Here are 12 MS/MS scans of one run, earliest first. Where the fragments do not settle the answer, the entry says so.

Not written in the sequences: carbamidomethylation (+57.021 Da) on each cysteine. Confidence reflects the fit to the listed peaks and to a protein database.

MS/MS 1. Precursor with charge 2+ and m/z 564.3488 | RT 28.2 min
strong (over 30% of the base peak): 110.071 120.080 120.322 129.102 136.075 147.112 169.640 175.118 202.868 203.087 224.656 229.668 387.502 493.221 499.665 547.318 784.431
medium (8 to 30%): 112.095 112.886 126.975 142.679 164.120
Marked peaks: none
Sequence: none found
Neutral mass: 1126.683 Da

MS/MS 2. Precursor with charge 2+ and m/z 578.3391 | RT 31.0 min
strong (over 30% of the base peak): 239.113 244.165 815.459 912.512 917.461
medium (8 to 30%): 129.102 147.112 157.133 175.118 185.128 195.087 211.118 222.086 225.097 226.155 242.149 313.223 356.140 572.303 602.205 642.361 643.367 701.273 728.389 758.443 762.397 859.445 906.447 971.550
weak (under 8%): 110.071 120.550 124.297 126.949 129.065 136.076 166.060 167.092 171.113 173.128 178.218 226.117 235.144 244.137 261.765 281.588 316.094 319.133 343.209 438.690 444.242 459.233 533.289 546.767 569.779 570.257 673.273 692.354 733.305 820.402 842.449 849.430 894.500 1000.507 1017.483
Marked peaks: 129.10 y1-H2O, 147.11 y1, 171.11 b2, 226.16 y2-H2O, 244.17 y2, 815.46 b7, 894.50 b8-H2O, 912.51 b8
Sequence: GLLRIMMPPK
Reliability: low, 50%
Next best: none found
Neutral mass: 1154.664 Da

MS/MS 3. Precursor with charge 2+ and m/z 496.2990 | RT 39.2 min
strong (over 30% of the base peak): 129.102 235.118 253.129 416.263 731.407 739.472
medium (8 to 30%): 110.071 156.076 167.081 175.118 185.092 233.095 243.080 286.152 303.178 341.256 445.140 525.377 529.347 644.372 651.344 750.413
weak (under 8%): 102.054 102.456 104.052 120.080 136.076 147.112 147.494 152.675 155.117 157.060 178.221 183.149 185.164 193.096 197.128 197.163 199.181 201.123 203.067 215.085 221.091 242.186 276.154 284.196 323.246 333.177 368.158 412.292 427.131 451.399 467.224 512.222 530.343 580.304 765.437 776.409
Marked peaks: none
Sequence: unidentified
Neutral mass: 990.583 Da

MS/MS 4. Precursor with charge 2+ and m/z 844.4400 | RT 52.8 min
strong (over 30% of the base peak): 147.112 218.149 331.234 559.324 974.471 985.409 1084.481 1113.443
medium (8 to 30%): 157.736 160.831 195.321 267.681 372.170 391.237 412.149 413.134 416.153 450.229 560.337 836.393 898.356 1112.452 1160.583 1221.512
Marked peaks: none
Sequence: no peptide assigned
Neutral mass: 1686.865 Da

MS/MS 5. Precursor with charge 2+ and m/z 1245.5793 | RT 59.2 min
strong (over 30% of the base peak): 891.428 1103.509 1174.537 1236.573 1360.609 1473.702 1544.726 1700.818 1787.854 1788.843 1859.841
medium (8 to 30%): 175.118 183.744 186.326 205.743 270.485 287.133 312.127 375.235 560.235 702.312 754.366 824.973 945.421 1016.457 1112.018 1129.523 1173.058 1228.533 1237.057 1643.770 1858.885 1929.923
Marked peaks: none
Sequence: no confident match
Neutral mass: 2489.144 Da

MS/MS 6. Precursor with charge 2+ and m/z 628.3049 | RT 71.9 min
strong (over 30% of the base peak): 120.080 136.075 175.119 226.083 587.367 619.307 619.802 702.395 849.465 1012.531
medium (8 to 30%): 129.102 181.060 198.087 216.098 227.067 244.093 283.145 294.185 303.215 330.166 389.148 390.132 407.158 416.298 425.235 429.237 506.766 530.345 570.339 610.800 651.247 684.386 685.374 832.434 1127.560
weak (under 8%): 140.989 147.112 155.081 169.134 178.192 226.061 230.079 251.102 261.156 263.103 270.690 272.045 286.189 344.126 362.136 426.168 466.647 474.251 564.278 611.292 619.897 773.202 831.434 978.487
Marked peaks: none
Sequence: unknown
Neutral mass: 1254.595 Da

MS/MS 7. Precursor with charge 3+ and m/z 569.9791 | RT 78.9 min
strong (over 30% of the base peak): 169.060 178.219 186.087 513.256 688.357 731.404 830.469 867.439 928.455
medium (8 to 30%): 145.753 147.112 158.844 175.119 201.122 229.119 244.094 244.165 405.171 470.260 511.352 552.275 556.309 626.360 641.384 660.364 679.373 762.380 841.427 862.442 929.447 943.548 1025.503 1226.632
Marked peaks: none
Sequence: no confident match
Neutral mass: 1706.915 Da

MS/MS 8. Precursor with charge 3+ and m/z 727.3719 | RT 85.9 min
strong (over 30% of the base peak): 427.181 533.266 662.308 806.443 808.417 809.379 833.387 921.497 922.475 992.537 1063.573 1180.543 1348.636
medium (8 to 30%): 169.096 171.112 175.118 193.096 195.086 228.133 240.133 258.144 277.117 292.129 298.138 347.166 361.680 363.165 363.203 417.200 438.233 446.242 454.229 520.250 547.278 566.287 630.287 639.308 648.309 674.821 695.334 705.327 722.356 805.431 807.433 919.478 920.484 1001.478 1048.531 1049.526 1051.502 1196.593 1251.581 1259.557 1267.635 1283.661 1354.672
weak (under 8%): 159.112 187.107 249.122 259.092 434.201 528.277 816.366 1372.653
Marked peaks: none
Sequence: unassigned
Neutral mass: 2179.094 Da
Seems to contain ions of: GHPDLQGQPAEEIFESVGDR (3+, m/z 727.68): 175.12 y1, 195.09 b2, 347.17 y3, 520.25 b5, 533.27 y5, 648.31 b6, 662.31 y6, 705.33 b7, 809.38 y7, 833.39 b8, 1001.48 b10, 1051.50 y9, 1180.54 y10, 1251.58 y11, 1259.56 b12, 1348.64 y12, 1372.65 b13

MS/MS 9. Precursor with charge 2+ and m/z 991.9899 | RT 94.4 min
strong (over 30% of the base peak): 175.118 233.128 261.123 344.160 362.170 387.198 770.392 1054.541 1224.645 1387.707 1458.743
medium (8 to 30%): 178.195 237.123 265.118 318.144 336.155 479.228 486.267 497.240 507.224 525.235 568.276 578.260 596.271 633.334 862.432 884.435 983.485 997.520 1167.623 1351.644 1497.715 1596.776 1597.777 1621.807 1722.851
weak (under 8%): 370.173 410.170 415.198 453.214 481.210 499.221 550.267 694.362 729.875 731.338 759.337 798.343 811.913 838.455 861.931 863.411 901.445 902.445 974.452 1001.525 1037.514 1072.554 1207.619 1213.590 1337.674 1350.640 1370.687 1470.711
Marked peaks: none
Sequence: no reliable match
Neutral mass: 1981.965 Da

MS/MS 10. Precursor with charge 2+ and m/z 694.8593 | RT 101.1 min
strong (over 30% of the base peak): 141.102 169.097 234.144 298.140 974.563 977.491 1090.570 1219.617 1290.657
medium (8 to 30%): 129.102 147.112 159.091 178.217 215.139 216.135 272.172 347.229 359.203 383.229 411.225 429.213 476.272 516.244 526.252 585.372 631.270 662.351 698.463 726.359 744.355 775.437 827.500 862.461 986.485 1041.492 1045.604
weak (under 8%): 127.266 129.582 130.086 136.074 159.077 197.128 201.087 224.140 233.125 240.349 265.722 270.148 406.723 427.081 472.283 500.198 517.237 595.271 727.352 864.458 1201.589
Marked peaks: none
Sequence: unknown
Neutral mass: 1387.704 Da

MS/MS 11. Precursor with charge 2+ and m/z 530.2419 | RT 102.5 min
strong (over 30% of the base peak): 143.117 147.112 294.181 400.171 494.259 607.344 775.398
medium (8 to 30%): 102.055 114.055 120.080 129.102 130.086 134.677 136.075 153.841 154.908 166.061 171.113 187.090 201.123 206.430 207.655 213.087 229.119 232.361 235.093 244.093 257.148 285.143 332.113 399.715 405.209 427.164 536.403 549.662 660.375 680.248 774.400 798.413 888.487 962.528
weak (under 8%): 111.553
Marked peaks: none
Sequence: unknown
Neutral mass: 1058.469 Da

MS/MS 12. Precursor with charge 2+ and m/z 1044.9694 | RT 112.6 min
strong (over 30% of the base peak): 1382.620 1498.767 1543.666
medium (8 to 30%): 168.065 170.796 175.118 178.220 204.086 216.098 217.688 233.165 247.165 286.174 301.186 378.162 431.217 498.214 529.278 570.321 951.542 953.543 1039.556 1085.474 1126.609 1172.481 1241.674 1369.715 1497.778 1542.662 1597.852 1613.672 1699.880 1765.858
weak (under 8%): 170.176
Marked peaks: 175.12 y1, 216.10 b3, 498.21 y3, 529.28 b6-H2O, 1085.47 y8, 1172.48 y9, 1382.62 y11, 1542.66 y12, 1543.67 y12+i, 1613.67 y13
Sequence: TGGLFACPLSLEETDCYR
Reliability: fairly high, 90%
Next best: none found
Modifications: only the fixed ones
Molecular formula: C89H137N23O31S2
Share of listed intensity explained: 42%
Neutral mass: 2087.924 Da
Stretches of unproven order: T1-G3, L4-F5, P8-L9, L11-D15, C16-Y17

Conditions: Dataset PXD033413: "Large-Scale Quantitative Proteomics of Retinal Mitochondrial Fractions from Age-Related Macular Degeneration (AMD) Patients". Organism(s): Homo sapiens. Experimental condition: material: retinal pigment epithelium, organelle-enriched fraction; clinical group: no AMD (Minnesota Grading System stage 1). The digesting enzyme was trypsin. The mass spectrometer was Orbitrap Fusion Lumos.